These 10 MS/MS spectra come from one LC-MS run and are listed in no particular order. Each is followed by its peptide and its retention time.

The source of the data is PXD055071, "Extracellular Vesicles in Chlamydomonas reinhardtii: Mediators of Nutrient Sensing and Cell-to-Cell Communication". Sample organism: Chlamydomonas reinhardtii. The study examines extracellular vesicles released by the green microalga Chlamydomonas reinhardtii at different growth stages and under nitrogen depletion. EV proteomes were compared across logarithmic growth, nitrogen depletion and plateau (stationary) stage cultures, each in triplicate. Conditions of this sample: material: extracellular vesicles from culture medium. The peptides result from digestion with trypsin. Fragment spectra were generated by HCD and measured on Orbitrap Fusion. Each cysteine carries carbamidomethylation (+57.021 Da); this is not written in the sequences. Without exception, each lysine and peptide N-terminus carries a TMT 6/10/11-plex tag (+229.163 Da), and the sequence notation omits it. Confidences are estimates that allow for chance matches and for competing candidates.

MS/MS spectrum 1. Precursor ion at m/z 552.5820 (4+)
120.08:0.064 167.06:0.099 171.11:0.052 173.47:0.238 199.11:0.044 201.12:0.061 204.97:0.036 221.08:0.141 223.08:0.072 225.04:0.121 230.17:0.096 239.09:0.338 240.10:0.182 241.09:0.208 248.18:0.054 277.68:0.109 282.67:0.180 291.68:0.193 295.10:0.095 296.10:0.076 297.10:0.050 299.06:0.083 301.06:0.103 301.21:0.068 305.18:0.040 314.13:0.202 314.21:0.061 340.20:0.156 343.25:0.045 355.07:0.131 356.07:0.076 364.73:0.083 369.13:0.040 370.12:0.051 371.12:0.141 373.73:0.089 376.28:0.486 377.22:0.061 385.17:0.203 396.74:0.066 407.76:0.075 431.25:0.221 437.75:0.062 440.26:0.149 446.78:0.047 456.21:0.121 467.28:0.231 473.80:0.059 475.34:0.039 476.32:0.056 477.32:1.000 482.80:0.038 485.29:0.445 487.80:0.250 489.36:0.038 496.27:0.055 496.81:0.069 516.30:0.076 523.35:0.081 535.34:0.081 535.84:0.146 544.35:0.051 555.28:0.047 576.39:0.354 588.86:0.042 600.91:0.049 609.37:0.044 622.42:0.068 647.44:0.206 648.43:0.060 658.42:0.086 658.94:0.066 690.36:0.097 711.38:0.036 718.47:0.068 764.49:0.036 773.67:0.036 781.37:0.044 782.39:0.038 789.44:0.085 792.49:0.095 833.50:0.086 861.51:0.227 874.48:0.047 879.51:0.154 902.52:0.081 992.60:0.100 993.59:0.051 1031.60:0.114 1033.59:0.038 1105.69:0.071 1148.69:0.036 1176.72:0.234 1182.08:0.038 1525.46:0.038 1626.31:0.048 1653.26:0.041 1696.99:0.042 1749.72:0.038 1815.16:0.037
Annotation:
477.32	y2
376.28	y1
485.29	b3
576.39	y3
1176.72	b10
467.28	b3-H2O
861.51	b7-H2O
647.44	y4
385.17	APTD internal
314.13	PTD internal
879.51	b7
456.21	PTDAA internal
1031.60	y8
992.60	b8
230.17	cleaved tag
792.49	b6
833.50	y6
516.30	y8(2+)
1105.69	b9
718.47	y5
301.21	b1
314.21	LSL internal
555.28	PTDAAV internal
764.49	a6
Rank 1: APSPPLSLLAPTDAAVTK, 99%
RT (min): 33.1

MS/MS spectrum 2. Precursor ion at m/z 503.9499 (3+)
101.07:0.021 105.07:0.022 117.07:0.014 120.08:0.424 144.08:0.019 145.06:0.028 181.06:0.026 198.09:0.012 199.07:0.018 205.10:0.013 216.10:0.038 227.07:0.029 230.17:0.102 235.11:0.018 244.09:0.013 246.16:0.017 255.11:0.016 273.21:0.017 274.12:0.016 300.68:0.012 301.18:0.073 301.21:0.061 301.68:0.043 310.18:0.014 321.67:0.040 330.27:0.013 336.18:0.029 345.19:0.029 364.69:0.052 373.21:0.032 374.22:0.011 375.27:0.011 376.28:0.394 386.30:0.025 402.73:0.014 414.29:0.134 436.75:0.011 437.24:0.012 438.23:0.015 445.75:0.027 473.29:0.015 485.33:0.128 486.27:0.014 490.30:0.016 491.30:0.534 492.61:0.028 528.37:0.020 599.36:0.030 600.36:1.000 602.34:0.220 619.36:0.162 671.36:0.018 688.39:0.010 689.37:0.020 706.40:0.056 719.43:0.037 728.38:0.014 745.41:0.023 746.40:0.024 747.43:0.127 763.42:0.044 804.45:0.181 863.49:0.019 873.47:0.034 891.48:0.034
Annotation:
600.36	b4
491.30	y2
120.08	Imm-F
376.28	y1
602.34	y3-NH3
804.45	b6
619.36	y3
414.29	b2
485.33	b3
747.43	b5
230.17	cleaved tag
301.18	y3-H2O(2+)
301.21	b1
706.40	y4
763.42	y5
216.10	SQ internal
719.43	a5
873.47	b7-H2O
891.48	b7
373.21	y5-H2O(2+)
345.19	y4-NH3(2+)
145.06	GS internal
386.30	a2
745.41	y5-H2O
101.07	Imm-Q
689.37	y4-NH3
863.49	a7
246.16	y2(2+)
273.21	a1
473.29	y2-H2O
310.18	y3(2+)
117.07	GS-CO internal
205.10	FG internal
244.09	QD internal
198.09	SQ-H2O internal
688.39	y4-H2O
Rank 1: AIADFGSQDK, 99%
RT (min): 19.5

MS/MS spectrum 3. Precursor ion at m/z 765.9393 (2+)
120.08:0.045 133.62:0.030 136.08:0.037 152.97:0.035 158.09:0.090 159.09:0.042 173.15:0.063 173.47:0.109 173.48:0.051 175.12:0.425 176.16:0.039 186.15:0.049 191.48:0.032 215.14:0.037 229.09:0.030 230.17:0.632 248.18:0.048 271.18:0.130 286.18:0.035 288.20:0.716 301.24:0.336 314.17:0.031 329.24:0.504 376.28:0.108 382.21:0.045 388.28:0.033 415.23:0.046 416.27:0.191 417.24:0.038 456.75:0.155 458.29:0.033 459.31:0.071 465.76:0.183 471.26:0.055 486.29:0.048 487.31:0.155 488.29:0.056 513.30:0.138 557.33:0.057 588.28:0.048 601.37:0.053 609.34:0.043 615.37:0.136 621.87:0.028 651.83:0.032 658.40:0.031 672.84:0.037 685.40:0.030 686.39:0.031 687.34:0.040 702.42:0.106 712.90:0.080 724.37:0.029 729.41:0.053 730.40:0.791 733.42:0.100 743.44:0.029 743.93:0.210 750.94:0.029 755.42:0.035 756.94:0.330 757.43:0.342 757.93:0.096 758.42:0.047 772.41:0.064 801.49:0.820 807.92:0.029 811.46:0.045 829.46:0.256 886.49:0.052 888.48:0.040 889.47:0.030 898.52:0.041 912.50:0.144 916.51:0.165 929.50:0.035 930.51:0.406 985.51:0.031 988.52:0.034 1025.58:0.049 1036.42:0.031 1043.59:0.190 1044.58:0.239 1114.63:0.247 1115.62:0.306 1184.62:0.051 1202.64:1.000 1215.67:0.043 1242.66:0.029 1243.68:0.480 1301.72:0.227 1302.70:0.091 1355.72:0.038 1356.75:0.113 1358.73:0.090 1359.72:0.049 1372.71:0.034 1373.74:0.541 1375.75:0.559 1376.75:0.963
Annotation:
1202.64	y11
801.49	y7
730.40	b5
288.20	y2
230.17	cleaved tag
329.24	b1
1243.68	b10
175.12	y1
930.51	b7
757.43	parent-NH3(2+)
301.24	a1
756.94	parent-H2O(2+)
1115.62	y10
829.46	b6
1114.63	b9
1044.58	y9
416.27	b2
1043.59	b8
916.51	y8
487.31	b3
912.50	b7-H2O
615.37	b4
271.18	y2-NH3
1356.75	b11
702.42	y6
158.09	y1-NH3
459.31	a3
488.29	y4
471.26	y4-NH3
601.37	y5
1184.62	y11-H2O
1025.58	b8-H2O
811.46	b6-H2O
417.24	y3
215.14	TL internal
286.18	TLA internal
388.28	a2
314.17	LAE internal
Rank 1: VSAQDVTLAELR, 99%
RT (min): 24.4

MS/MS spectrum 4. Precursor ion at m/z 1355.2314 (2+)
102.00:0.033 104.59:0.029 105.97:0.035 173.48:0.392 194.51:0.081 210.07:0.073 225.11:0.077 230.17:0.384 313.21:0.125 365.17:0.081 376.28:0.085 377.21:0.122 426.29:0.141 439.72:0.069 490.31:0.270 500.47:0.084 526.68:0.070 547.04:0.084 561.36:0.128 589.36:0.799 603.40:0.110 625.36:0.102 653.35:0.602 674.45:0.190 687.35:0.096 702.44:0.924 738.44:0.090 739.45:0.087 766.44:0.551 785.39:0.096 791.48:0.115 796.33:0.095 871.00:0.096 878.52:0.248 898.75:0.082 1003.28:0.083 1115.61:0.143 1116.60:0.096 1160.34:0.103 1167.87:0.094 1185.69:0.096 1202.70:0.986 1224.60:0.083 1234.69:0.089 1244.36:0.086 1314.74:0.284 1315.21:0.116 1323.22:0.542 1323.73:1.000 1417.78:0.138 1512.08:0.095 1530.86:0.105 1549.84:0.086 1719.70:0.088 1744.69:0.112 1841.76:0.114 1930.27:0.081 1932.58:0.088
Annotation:
1202.70	y10
702.44	b4-CH4SO
589.36	b3-CH4SO
653.35	b3
766.44	b4
230.17	cleaved tag
878.52	y6
426.29	b2-CH4SO
1417.78	y12
377.21	b1
791.48	y5
603.40	y3
1530.86	y13
625.36	a3
738.44	a4
376.28	y1
Rank 1: M[Oxidation]LYIPSNDLNTPGGISSTLNK, 99%
RT (min): 30.6

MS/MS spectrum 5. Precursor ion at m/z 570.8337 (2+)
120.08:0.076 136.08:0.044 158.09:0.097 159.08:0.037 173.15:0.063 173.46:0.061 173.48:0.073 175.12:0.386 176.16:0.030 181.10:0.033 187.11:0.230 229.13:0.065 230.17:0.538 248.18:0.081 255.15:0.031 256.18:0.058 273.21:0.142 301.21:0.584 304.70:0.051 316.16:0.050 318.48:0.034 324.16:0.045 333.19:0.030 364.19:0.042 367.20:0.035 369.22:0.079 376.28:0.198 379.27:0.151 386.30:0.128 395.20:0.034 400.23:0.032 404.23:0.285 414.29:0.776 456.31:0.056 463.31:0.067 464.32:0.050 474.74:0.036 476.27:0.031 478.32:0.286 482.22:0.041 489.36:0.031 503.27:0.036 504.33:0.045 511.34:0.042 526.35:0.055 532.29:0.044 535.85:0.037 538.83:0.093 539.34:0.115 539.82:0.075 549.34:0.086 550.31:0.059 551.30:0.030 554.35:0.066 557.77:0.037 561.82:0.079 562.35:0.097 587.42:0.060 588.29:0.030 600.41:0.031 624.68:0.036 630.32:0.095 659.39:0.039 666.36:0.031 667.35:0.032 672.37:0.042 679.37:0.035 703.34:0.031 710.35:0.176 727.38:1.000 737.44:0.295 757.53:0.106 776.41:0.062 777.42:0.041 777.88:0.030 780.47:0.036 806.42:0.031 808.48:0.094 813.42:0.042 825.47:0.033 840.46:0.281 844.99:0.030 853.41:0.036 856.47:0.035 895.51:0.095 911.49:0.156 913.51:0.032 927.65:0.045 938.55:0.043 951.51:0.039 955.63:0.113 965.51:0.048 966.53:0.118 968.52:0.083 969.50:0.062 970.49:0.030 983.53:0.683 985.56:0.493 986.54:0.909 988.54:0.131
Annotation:
727.38	y7
414.29	b2
301.21	b1
230.17	cleaved tag
175.12	y1
737.44	b5
404.23	y4
840.46	y8
710.35	y7-NH3
273.21	a1
386.30	a2
158.09	y1-NH3
630.32	y6
895.51	b7
808.48	b6
229.13	y2-NH3
316.16	y3-NH3
324.16	PPE internal
364.19	y7(2+)
511.34	b3
482.22	PPEAS internal
159.08	AS internal
333.19	y3
Rank 1: ALPPEASAR, 99%
RT (min): 11.6

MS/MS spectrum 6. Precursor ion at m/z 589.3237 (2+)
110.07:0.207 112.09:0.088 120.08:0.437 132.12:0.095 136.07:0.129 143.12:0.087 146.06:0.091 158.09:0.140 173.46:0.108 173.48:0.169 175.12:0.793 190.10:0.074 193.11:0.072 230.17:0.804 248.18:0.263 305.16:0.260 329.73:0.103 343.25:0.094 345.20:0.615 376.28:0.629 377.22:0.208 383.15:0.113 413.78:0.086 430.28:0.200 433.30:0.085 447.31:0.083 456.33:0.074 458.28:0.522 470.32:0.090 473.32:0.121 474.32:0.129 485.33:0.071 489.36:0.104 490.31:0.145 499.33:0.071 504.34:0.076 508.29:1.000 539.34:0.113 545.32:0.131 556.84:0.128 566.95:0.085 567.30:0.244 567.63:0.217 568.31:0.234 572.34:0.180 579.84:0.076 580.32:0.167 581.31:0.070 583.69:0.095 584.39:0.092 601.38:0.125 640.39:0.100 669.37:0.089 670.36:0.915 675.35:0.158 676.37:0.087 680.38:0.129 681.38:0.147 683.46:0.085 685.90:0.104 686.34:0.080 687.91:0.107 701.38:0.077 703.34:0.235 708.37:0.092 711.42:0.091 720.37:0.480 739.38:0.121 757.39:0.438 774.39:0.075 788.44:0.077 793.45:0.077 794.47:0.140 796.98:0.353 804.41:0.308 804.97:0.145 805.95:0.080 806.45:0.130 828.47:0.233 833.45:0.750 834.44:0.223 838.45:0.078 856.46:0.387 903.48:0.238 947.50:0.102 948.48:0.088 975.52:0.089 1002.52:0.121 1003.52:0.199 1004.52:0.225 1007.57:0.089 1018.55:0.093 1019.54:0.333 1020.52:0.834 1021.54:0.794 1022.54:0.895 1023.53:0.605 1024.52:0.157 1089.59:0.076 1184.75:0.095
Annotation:
508.29	y4
670.36	b4
230.17	cleaved tag
175.12	y1
833.45	y7
345.20	b1
458.28	b2
720.37	y6
757.39	b5
120.08	Imm-F
856.46	b6
305.16	y2-NH3
703.34	y6-NH3
828.47	a6
430.28	a2
1003.52	b7
580.32	parent-H2O(2+)
158.09	y1-NH3
739.38	b5-H2O
112.09	Imm-R-NH3
838.45	b6-H2O
Rank 1: DIPDSVFR, 99%
RT (min): 22.1

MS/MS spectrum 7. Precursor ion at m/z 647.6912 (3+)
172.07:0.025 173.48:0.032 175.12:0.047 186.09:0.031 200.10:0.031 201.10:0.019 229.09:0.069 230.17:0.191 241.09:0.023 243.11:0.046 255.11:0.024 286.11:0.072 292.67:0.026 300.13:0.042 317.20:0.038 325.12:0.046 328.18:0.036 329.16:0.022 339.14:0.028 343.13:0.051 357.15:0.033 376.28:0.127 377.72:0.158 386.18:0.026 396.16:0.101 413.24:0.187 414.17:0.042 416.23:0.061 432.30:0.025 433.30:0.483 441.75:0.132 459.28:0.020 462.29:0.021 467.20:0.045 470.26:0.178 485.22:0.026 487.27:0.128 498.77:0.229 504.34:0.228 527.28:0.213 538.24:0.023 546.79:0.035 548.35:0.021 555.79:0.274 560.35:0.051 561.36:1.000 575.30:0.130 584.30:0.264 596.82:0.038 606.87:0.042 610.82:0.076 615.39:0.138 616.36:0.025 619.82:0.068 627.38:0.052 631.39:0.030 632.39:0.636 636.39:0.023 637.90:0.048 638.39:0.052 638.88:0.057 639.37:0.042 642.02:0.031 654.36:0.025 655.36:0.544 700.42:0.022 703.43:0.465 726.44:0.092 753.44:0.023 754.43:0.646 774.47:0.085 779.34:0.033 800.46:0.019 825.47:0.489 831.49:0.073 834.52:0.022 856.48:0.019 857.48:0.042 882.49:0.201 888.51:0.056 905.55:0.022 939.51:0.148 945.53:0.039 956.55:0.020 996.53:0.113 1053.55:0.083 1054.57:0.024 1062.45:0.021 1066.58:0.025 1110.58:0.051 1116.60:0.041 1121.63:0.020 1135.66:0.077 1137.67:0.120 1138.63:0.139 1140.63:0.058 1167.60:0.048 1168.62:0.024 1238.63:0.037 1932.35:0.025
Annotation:
561.36	y4
754.43	b6
632.39	y5
655.36	b5
825.47	b7
433.30	y2
703.43	y6
504.34	y3
882.49	b8
230.17	cleaved tag
939.51	b9
487.27	b3
376.28	y1
996.53	b10
726.44	a6
774.47	y7
1053.55	b11
831.49	y8
229.09	GGGG internal
416.23	b2
888.51	y9
1110.58	b12
1167.60	b13
243.11	AGGG internal
1116.60	y13
945.53	y10
1238.63	b14
200.10	GAA internal
186.09	AGG internal
642.02	parent-NH3(3+)
172.07	GGG internal
459.28	a3
Rank 1: ADAPAVAGGGGGGAAAGAGK, 99%
RT (min): 12.6

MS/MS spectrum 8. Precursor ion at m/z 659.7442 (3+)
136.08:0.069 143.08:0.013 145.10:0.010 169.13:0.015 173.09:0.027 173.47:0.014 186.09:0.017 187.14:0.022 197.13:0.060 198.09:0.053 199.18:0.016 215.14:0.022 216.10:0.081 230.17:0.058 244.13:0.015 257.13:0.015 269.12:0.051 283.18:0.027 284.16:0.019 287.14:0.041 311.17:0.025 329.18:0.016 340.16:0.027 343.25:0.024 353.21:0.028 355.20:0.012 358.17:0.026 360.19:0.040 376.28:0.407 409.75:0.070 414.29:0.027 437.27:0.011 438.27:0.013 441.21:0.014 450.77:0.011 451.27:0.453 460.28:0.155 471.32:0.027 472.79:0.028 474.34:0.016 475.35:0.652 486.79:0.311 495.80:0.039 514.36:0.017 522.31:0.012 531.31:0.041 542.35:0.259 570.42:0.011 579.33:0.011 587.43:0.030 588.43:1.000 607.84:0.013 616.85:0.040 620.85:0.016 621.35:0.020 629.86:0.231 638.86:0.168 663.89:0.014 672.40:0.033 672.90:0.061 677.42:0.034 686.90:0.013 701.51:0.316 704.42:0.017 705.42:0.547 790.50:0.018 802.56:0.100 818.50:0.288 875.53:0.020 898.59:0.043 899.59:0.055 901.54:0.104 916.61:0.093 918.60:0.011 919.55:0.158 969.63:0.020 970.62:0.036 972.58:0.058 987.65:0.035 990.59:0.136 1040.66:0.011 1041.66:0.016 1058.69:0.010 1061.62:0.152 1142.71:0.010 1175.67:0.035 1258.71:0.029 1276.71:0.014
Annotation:
588.43	y3
475.35	y2
705.42	b5
376.28	y1
701.51	y4
818.50	b6
542.35	b4
919.55	b7
1061.62	b9
990.59	b8
901.54	b7-H2O
802.56	y5
916.61	y6
216.10	NT internal
136.08	Imm-Y
197.13	LT-H2O internal
972.58	b8-H2O
230.17	cleaved tag
899.59	y6-NH3
198.09	NT-H2O internal
269.12	ANT-H2O internal
898.59	y6-H2O
287.14	ANT internal
970.62	y7-NH3
987.65	y7
1175.67	b10
677.42	a5
1258.71	b11-H2O
471.32	b3
173.09	TA internal
414.29	b2
358.17	TAAN internal
311.17	NTI-H2O internal
343.25	b1
187.14	LT-CO internal
215.14	LT internal
969.63	y7-H2O
790.50	a6
514.36	a4
186.09	AN internal
329.18	NTI internal
1041.66	y8-NH3
257.13	AAN internal
244.13	TAA internal
1276.71	b11
143.08	AA internal
1040.66	y8-H2O
570.42	y3-H2O
145.10	TA-CO internal
Rank 1: LAGAYLTAANTIIVK, 99%
RT (min): 33.6

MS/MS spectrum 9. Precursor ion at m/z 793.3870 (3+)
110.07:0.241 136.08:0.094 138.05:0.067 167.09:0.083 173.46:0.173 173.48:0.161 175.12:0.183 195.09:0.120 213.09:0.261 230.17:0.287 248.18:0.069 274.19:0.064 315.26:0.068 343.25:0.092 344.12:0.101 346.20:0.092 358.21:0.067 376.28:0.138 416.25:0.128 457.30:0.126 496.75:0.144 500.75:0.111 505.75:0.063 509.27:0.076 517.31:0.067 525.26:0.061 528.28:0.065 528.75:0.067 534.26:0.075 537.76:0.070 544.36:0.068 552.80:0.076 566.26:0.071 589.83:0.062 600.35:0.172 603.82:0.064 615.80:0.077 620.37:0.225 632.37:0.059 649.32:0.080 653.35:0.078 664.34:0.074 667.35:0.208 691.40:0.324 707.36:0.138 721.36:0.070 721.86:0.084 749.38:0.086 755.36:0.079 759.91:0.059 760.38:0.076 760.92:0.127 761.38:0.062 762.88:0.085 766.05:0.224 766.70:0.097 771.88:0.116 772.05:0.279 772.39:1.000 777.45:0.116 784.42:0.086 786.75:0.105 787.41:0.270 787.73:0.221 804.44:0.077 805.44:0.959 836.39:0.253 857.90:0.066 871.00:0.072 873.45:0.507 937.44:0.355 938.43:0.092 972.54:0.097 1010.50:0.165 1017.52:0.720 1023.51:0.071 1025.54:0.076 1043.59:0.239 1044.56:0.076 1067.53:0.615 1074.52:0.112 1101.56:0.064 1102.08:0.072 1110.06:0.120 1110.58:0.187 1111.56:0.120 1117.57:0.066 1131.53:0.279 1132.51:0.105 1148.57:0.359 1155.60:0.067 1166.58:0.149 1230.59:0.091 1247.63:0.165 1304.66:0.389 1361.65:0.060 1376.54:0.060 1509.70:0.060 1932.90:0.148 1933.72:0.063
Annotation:
772.39	y8-CH4SO
805.44	b5
1017.52	b7
1067.53	y11-CH4SO
873.45	y9-CH4SO
1304.66	b10
1148.57	b8
937.44	y9
691.40	b4
230.17	cleaved tag
1131.53	y11
772.05	parent-CH4SO(3+)
213.09	PD internal
836.39	y8
110.07	Imm-H
620.37	b3
787.73	parent-NH3(3+)
175.12	y1
600.35	y6-CH4SO
1247.63	b9
1010.50	y10-CH4SO
1932.90	b16
457.30	b2
195.09	GH internal
771.88	b12(2+)
777.45	a5
1074.52	y10
344.12	PDM internal
136.08	Imm-Y
343.25	b1
1230.59	y12
762.88	b12-H2O(2+)
721.86	b11(2+) M+1
167.09	GH-CO internal
615.80	y12(2+)
534.26	y11-CH4SO(2+)
664.34	y6
566.26	y11(2+)
721.36	b11(2+)
537.76	y10(2+)
315.26	a1
517.31	y5
358.21	y3-NH3
528.75	y10-H2O(2+)
857.90	b14(2+)
274.19	y2
505.75	y10-CH4SO(2+)
761.38	y7-H2O
1361.65	y13
Rank 1: INYANPDMVGHTGDM[Oxidation]AATVR, 99%
RT (min): 18.2

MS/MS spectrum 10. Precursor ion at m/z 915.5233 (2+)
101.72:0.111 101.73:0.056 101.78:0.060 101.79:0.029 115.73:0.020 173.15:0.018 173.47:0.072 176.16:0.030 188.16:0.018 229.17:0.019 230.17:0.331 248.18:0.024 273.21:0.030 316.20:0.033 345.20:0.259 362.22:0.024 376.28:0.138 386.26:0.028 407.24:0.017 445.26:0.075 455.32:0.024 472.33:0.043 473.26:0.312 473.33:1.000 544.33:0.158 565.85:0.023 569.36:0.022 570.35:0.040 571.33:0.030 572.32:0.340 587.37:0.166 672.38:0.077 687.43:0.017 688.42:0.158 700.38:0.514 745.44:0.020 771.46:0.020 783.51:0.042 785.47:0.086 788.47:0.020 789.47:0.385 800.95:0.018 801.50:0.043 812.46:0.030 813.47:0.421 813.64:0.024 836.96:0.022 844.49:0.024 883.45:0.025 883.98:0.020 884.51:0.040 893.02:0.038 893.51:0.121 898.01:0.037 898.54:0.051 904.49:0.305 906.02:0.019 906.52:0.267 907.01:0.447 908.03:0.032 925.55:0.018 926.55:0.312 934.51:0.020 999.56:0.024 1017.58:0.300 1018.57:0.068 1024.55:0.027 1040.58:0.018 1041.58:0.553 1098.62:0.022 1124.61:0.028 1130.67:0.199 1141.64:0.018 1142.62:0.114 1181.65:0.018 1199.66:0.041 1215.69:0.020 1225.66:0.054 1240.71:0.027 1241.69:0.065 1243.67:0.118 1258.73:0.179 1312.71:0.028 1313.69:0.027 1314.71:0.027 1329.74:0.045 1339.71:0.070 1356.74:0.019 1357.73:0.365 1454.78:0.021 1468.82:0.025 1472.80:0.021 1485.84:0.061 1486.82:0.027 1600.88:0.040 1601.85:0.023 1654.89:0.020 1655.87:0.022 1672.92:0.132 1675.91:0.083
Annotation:
473.33	y2
1041.58	b7
700.38	b4
907.01	parent-NH3(2+)
813.47	b5
789.47	y5
1357.73	b10
572.32	b3
230.17	cleaved tag
473.26	b2
926.55	b6
904.49	y6
1017.58	y7
906.52	parent-H2O(2+)
345.20	b1
1130.67	y8
1258.73	y9
587.37	y3
544.33	a3
688.42	y4
376.28	y1
1243.67	b9
1142.62	b8
785.47	a5
672.38	a4
445.26	a2
1339.71	b10-H2O
1241.69	y9-NH3
1485.84	y11
1225.66	b9-H2O
570.35	y3-NH3
1124.61	b8-H2O
1024.55	b7-NH3
1240.71	y9-H2O
1468.82	y11-NH3
455.32	y2-H2O
569.36	y3-H2O
1454.78	b11
1215.69	a9
771.46	y5-H2O
Rank 1: DQVQLLDTTNPK, 99%
RT (min): 21.7